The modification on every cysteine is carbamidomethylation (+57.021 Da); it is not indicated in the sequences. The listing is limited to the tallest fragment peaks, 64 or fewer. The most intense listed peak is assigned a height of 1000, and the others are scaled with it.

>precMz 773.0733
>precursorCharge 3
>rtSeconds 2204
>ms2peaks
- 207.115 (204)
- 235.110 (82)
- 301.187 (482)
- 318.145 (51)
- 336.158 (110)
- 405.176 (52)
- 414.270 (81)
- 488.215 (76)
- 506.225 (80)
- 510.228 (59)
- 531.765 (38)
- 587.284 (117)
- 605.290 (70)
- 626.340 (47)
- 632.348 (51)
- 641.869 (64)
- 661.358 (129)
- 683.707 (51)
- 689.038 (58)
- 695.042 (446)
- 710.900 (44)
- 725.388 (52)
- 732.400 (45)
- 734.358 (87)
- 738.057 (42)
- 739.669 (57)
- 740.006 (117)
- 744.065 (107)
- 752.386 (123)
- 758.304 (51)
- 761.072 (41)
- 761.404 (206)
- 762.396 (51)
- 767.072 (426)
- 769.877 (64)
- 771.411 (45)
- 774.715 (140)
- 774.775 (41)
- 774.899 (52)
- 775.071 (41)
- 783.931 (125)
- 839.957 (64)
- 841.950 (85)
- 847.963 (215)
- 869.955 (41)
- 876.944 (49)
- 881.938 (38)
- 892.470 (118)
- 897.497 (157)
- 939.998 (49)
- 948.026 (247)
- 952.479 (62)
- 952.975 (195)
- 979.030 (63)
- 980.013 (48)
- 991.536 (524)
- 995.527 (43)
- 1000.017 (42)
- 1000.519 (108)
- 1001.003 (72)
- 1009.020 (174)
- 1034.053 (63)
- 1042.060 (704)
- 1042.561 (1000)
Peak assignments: 301.187 = y3, 414.270 = y4, 641.869 = y12^2, 783.931 = y14^2, 847.963 = y15^2, 897.497 = y16^2, 948.026 = y17^2, 991.536 = y18^2, 661.358 = y18^3, 1042.060 = y19^2, 695.042 = y19^3, 744.065 = y20^3, 235.110 = b2, 336.158 = b3, 952.479 = b17^2, 1009.020 = b18^2, 318.145 = b3-H2O, 405.176 = b4-H2O, 506.225 = b5-H2O, 605.290 = b6-H2O, 587.284 = b11-H2O^2, 1000.017 = b18-H2O^2, 767.072 = prec-H2O^3, 1042.561 = y19^2 M+1
Candidate sequences: {"SFTSTVQFHGVDKLDQIIPGK": 0.90}
Precursor error: -5.7 ppm
Matched intensity: 66%
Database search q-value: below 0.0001
Precursor neutral mass: 2316.198 Da

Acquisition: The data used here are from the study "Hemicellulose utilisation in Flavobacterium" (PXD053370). The sample analysed here came from Flavobacterium sp. F52. Sample details: strain: DSM2064 (UW101); material: whole cells; medium: minimal A medium with xyloglucan. Enzyme: trypsin. The measurements were made on Orbitrap Fusion.